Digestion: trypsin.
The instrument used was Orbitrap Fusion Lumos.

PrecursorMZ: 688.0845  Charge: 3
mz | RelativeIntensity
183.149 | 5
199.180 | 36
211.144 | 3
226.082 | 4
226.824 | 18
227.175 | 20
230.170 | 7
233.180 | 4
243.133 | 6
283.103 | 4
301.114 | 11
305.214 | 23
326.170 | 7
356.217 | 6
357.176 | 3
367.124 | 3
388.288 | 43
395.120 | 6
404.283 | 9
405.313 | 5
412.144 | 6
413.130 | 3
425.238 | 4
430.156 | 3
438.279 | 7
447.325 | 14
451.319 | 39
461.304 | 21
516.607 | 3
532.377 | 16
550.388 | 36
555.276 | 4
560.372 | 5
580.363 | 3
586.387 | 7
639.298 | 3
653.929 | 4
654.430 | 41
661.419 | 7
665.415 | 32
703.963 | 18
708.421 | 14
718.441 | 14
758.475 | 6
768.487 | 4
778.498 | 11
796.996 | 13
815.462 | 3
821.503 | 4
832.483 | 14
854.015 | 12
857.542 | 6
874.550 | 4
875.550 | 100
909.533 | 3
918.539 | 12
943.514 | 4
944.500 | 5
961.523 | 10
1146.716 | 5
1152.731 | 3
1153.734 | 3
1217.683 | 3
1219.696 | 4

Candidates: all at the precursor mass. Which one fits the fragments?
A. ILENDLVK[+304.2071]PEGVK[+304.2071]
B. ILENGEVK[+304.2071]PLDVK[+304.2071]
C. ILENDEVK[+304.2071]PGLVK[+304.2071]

Option B.

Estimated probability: 99%
Fragment matches:
| m/z | ion |
|---|---|
| 183.15 | internal PL-28 |
| 199.18 | a2 |
| 211.14 | internal PL |
| 227.18 | b2 |
| 243.13 | internal LE |
| 283.10 | internal ENG-18 |
| 301.11 | internal ENG |
| 305.21 | intact tag |
| 326.17 | internal PLD |
| 356.22 | b3 |
| 357.18 | internal LEN |
| 425.24 | internal PLDV |
| 430.16 | internal ENGE |
| 438.28 | y5(2+) |
| 451.32 | y1 |
| 532.38 | y2-18 |
| 550.39 | y2 |
| 639.30 | b6-17 |
| 654.43 | y6(2+) |
| 661.42 | internal EVK[+304.2071] |
| 665.42 | y3 |
| 703.96 | y7(2+) |
| 718.44 | internal GEVK[+304.2071] |
| 758.48 | internal EVK[+304.2071]P |
| 768.49 | y8(2+) |
| 778.50 | y4 |
| 797.00 | y9(2+) |
| 854.02 | y10(2+) |
| 857.54 | y5-18 |
| 875.55 | y5 |
| 909.53 | y11-18(2+) |
| 918.54 | y11(2+) |